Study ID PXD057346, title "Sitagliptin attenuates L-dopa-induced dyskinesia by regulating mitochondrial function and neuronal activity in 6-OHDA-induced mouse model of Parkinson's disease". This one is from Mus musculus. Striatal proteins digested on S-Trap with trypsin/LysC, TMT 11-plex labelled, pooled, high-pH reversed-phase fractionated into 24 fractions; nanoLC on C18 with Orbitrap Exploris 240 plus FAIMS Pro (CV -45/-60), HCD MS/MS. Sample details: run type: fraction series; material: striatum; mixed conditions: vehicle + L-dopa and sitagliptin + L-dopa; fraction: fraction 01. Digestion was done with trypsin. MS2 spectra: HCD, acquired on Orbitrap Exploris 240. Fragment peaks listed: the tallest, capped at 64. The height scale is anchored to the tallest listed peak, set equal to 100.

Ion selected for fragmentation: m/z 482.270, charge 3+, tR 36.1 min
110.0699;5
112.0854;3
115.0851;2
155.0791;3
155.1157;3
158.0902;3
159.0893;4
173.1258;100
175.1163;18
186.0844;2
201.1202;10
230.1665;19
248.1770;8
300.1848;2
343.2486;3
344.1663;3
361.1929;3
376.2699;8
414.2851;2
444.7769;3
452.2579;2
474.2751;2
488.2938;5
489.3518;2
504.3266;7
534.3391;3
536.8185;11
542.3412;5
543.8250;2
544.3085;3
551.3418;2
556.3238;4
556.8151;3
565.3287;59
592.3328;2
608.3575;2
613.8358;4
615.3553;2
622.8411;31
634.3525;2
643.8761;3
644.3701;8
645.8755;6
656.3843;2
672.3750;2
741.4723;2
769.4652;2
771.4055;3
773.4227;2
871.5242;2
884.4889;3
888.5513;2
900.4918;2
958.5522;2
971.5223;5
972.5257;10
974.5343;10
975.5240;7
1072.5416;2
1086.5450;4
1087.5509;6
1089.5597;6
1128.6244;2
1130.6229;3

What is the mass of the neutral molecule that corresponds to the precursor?
With 1.00728 as the proton mass, (m/z − 1.00728) × 3 = 1443.788 Da.

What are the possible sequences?
TVDGPSGK[TMT6plex]LWR
Chance of being right: 0.99

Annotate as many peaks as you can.
112.09: immonium R-NH3; 155.08: int GP; 158.09: y1-NH3; 159.09: immonium W; 173.13: a2; 175.12: y1; 201.12: b2; 230.17: tag ion; 344.17: y2-NH3; 361.19: y2; 444.78: y5^2+; 474.28: y3; 488.29: y6^2+; 536.82: y7^2+; 556.32: y8-H2O^2+; 556.82: y8-NH3^2+; 565.33: y8^2+; 613.84: y9-H2O^2+; 622.84: y9^2+; 672.38: y10^2+; 871.52: y5-NH3; 888.55: y5; 958.55: y6-NH3; 971.52: b8

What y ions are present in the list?
y1, y2, y3, y5, y6, y7, y8, y9 and y10.

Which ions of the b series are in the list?
b2 and b8.